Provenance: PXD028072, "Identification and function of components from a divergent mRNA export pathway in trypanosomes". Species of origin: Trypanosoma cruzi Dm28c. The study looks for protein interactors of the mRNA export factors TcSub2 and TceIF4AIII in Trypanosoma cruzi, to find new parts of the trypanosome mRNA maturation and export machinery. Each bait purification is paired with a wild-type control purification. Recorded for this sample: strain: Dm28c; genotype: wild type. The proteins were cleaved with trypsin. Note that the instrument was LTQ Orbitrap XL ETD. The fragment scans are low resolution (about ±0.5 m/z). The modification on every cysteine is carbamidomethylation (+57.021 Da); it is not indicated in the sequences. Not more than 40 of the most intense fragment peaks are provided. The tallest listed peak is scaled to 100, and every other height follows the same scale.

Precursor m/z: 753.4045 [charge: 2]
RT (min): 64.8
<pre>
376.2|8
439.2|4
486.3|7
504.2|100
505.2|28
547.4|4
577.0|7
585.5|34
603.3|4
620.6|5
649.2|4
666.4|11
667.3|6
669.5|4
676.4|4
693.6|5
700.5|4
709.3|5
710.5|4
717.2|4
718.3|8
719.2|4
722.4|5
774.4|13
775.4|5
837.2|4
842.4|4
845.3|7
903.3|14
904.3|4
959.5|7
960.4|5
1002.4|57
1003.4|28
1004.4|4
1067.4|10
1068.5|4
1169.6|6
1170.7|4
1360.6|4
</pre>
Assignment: (-17.03)-QGPAPLNLEVPPYK
Conf.: 99%
Chemical formula: C71H108N16O20
Error: +1.2 ppm
Share of listed intensity explained: 74%
Neutral mass: 1504.794 Da
Annotation:
y4+: 504.2
y5+ +V: 603.3
y7+ +LE: 845.3
y8+ +N: 959.5
y10+ +PL: 1169.6
y10++: 585.5
y12++ +PA: 669.5
b6+: 547.4
b8+ +NL: 774.4
b9+ +E: 903.3
b10+ +V: 1002.4
y4-H2O+: 486.3
y4+ M+1: 505.2
b8+ M+1: 775.4
b9+ M+1: 904.3
y8+ M+1: 960.4
b10+ M+1: 1003.4
y10+ M+1: 1170.7